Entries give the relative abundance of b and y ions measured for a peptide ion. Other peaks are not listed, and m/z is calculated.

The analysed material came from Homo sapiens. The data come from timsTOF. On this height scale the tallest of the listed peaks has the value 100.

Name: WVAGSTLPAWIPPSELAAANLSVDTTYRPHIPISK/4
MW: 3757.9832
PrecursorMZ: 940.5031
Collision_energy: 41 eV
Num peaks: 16
444.282 24 y4
557.366 41 y5
715.377 35 b7
791.477 62 y7
807.436 61 y14++
883.467 55 b9
920.999 53 y16++
947.578 28 y8
956.518 100 y17++
992.037 52 y18++
1027.555 52 y19++
1069.547 22 b10
1110.642 59 y9
1182.631 94 b11
1240.661 20 y23++
1289.187 79 y24++

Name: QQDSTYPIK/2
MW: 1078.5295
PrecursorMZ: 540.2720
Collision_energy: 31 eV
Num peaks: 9
260.197 59 y2
357.250 100 y3
520.313 20 y4
560.231 30 b5
621.361 46 y5
708.393 45 y6
723.294 24 b6
823.420 72 y7
951.478 45 y8

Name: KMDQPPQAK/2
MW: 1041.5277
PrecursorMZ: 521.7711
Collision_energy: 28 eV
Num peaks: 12
218.150 18 y2
260.143 46 b2
375.170 60 b3
443.261 54 y4
503.228 85 b4
540.314 100 y5
600.281 54 b5
668.373 34 y6
783.400 60 y7
825.392 40 b7
896.429 30 b8
914.440 23 y8

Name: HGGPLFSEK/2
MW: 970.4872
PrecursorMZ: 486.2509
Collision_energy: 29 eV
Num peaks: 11
276.155 28 y2
349.162 54 b4
363.187 57 y3
462.246 43 b5
510.256 28 y4
609.314 39 b6
696.346 18 b7
720.393 36 y6
777.414 32 y7
825.389 51 b8
834.436 100 y8

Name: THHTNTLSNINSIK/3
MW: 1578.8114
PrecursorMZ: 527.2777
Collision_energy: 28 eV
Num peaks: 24
239.114 40 b2
260.197 15 y2
296.135 36 b5++
346.659 37 b6++
347.229 32 y3
376.173 41 b3
403.201 45 b7++
446.717 14 b8++
461.272 23 y4
477.220 39 b4
503.739 19 b9++
560.281 28 b10++
574.356 28 y5
591.263 33 b5
671.360 25 y12++
688.399 22 y6
692.311 44 b6
775.431 100 y7
805.395 11 b7
888.515 12 y8
892.427 10 b8
989.563 11 y9
1006.470 16 b9
1103.605 15 y10

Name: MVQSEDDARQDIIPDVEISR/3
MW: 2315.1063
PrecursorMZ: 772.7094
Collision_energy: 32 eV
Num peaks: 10
359.175 27 b3
408.217 87 y7++
638.267 56 b11++
694.809 63 b12++
751.351 100 b13++
815.426 31 y7
906.925 58 b16++
928.510 44 y8
979.477 40 y17++
1043.506 81 y18++

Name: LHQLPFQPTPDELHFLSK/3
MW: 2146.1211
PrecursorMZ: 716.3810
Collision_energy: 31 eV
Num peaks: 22
251.150 44 b2
295.176 85 b5++
379.209 39 b3
432.740 67 b7++
481.266 57 b8++
492.293 38 b4
494.297 35 y4
531.790 60 b9++
543.285 100 y9++
631.356 36 y5
642.335 31 y11++
706.364 64 y12++
736.414 15 b6
828.425 52 y14++
864.473 43 b7
900.957 50 b15++
948.996 55 y16++
988.510 34 y8
1062.573 19 b9
1085.563 43 y9
1186.610 35 y10
1283.663 37 y11

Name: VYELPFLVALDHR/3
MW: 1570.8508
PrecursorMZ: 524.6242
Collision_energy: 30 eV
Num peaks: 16
263.139 45 b2
312.178 46 y2
392.182 72 b3
427.205 29 y3
485.777 40 y8++
505.266 17 b4
534.303 100 y9++
540.289 38 y4
611.326 44 y5
710.394 14 y6
736.898 61 y12++
749.387 40 b6
823.478 29 y7
862.471 32 b7
970.547 34 y8
1067.600 41 y9

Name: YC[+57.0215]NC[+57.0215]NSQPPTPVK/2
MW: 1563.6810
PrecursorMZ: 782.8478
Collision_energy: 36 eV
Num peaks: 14
324.101 60 b2
343.234 100 y3
438.144 42 b3
541.334 23 y5
598.175 31 b4
638.387 71 y6
712.218 15 b5
766.446 50 y7
799.250 25 b6
853.478 32 y8
927.308 40 b7
967.521 30 y9
1127.551 47 y10
1241.594 25 y11

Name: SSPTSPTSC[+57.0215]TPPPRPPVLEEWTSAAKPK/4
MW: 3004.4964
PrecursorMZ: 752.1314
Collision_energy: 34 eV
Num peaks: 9
373.172 31 b4
509.272 88 y9++
514.335 34 y5
702.414 62 y7
888.494 54 y8
994.991 34 b19++
1006.415 51 b10
1017.536 73 y9
1051.076 100 y19++

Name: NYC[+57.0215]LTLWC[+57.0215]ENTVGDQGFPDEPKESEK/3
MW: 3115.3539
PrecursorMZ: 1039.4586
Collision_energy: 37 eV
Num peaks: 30
278.114 100 b2
363.187 76 y3
438.144 66 b3
529.754 87 y9++
551.228 35 b4
603.288 62 y10++
620.325 36 y5
631.799 62 y11++
652.276 30 b5
695.828 77 y12++
717.378 51 y6
753.341 77 y13++
765.360 35 b6
781.852 59 y14++
846.420 40 y7
938.932 82 y17++
951.439 43 b7
961.447 19 y8
1003.453 64 y18++
1058.500 17 y9
1083.468 68 y19++
1111.470 21 b8
1176.508 14 y20++
1233.050 20 y21++
1240.513 21 b9
1262.590 47 y11
1283.574 59 y22++
1340.116 29 y23++
1420.131 58 y24++
1421.110 63 b24++

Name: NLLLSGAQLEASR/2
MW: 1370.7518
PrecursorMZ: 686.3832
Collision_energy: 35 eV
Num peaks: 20
228.134 29 b2
262.151 12 y2
333.188 8 y3
341.218 81 b3
454.302 33 b4
462.231 9 y4
541.334 9 b5
575.315 14 y5
598.356 5 b6
669.393 4 b7
703.373 21 y6
774.410 19 y7
797.452 12 b8
831.432 66 y8
910.536 5 b9
918.464 100 y9
1031.548 92 y10
1039.578 9 b10
1110.615 5 b11
1144.632 24 y11

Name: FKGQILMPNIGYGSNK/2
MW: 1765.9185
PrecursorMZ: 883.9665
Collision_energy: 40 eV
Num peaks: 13
348.188 64 y3
461.251 64 b4
574.335 65 b5
625.294 57 y6
687.419 100 b6
738.378 24 y7
818.459 71 b7
852.421 34 y8
949.474 34 y9
1029.555 23 b9
1080.514 33 y10
1142.639 26 b10
1193.598 44 y11

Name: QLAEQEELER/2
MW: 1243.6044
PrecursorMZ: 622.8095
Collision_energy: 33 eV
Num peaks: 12
242.150 35 b2
304.162 69 y2
313.187 35 b3
417.246 37 y3
442.230 13 b4
546.288 100 y4
675.331 49 y5
803.389 37 y6
932.432 24 y7
1003.469 43 y8
1070.500 15 b9
1116.553 19 y9